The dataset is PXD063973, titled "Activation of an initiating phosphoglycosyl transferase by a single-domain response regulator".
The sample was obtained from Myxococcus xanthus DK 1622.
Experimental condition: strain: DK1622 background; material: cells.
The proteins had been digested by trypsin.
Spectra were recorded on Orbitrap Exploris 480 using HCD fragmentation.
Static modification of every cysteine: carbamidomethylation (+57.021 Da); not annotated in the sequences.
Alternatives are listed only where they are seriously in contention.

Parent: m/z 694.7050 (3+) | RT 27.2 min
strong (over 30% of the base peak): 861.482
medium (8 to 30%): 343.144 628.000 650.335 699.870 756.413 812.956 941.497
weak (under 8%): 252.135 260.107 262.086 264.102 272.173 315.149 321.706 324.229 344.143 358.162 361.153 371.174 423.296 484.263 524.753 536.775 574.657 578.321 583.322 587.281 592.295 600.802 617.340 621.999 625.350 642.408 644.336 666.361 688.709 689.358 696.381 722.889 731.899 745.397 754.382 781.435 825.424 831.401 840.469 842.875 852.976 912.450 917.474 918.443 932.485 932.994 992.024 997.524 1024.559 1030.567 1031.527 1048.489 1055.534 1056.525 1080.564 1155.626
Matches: {"VTCPLLVVQGEEDTRLPR": 0.99}
Modifications: only the fixed ones
Chemical formula: C89H152N26O29S
Matched intensity: 76%
Backbone bonds with an ion: 11 of 17
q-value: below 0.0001
Protein match: Serine aminopeptidase S33 domain-containing protein (MXAN_3284, Q1D790)
Protein positions: 148-165
Stretches of unproven order: G10-D13, T14-L16, P17-R18
Marked peaks: 272.17 = y2 | 642.41 = y5 | 321.71 = y5++ | 536.78 = y9++ | 600.80 = y10++ | 650.34 = y11++ | 699.87 = y12++ | 756.41 = y13++ | 812.96 = y14++ | 861.48 = y15++ | 574.66 = y15+++ | 941.50 = y16++ | 628.00 = y16+++ | 992.02 = y17++ | 361.15 = b3 | 592.30 = y10-NH3++ | 852.98 = y15-NH3++ | 932.49 = y16-H2O++ | 343.14 = b3-H2O | 666.36 = b6-H2O | 688.71 = precursor-H2O+++ | 262.09 = internal TC | 324.23 = internal PLL | 371.17 = internal CPL | 423.30 = internal PLLV | 484.26 = internal CPLL | 932.99 = y16-H2O++ iso1